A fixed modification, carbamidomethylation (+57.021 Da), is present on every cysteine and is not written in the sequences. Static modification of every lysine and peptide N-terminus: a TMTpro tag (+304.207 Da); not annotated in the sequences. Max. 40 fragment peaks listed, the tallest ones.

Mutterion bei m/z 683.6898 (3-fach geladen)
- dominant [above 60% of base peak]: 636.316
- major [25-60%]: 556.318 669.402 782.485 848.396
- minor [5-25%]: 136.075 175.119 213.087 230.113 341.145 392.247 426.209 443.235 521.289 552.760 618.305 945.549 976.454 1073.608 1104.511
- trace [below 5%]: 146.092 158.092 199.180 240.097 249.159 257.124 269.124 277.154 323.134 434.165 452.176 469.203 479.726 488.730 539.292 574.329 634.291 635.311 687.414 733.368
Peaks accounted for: none made
Best candidate: unidentified
Neutral mass: 2048.048 Da

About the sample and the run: The sample was sourced from Homo sapiens. The sample was digested using trypsin. Dissociation method: HCD.